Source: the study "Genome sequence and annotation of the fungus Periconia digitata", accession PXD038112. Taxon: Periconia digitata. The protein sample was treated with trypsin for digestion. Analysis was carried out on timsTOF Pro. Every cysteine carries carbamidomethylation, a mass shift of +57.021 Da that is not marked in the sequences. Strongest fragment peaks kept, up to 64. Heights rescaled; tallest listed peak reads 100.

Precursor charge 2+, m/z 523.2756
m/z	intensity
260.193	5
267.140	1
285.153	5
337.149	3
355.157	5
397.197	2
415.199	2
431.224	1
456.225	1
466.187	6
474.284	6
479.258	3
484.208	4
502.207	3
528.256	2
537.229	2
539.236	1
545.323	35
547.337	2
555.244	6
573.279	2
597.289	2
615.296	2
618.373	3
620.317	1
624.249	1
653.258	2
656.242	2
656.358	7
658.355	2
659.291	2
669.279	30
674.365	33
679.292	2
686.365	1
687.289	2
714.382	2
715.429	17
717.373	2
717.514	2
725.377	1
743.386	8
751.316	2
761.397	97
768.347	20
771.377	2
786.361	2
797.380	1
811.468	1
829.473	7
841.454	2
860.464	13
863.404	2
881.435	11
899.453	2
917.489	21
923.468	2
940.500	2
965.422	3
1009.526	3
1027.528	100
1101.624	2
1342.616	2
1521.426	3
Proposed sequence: QGVSEADVIK, probability 0.99
Modifications: none
Formula: C44H76N12O17
Theoretical neutral mass: 1044.5451 Da
Bonds covered: 8 of 9
Source protein: Dipeptidase (PDIGIT_LOCUS15191, A0A9W4XV87)
Location: 435-444
Taxon: Periconia digitata
Residues the ladder does not order: I9-K10
Assignments:
260.193 y2
474.284 y4
545.323 y5
674.365 y6
761.397 y7
860.464 y8
917.489 y9
285.153 b3
687.289 b7
786.361 b8
656.358 y6-H2O
743.386 y7-H2O
267.140 b3-H2O
355.157 b4-NH3
555.244 b6-NH3
669.279 b7-H2O
768.347 b8-H2O
881.435 b9-H2O
659.291 a7
Probably co-isolated: NTNPGTSLLK, 2+, precursor 522.78. Ions: b5 484.208, y6 618.373, y7 715.429, y8 829.473